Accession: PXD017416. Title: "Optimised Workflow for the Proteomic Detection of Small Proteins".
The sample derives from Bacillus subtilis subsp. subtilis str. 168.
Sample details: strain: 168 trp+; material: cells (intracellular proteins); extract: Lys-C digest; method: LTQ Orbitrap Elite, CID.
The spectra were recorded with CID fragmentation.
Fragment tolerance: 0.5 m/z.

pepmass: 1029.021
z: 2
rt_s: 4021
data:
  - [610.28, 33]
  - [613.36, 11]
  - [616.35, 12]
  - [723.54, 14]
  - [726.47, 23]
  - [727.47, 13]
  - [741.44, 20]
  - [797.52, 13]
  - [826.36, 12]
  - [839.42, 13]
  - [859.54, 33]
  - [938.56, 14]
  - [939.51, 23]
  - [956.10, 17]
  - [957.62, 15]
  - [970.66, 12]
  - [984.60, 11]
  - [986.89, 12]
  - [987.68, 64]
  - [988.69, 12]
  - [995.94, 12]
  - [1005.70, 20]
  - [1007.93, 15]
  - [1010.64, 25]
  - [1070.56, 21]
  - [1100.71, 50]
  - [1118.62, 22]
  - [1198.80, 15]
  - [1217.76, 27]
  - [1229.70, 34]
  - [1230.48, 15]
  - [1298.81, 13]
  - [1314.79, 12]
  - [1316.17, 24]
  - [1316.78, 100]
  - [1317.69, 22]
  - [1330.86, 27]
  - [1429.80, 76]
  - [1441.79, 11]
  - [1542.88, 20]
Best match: EGAEQIISEIQNQ[Deamidated]LQ[Deamidated]NLK
Assignment confidence: 25%
Runners-up: EGAEQIISEIQNQ[Deamidated]LQN[Deamidated]LK (confidence 25%); EGAEQIISEIQN[Deamidated]QLQ[Deamidated]NLK (confidence 20%); EGAEQIISEIQN[Deamidated]QLQN[Deamidated]LK (confidence 20%)
The peaks do not settle the modification site.
From protein: Transition state regulatory protein AbrB (abrB, P08874) | Protein positions: 79-96 | Species: Bacillus subtilis
Peak labels (first sequence): 610.28 [b6-H2O], 616.35 [y5], 723.54 [b7-H2O], 741.44 [b7], 859.54 [y7], 939.51 [b9-H2O], 957.62 [b9], 987.68 [y8], 988.69 [y8 isotope], 1070.56 [b10], 1100.71 [y9], 1198.80 [b11], 1229.70 [y10], 1316.78 [y11], 1317.69 [y11 isotope], 1429.80 [y12], 1441.79 [b13], 1542.88 [y13]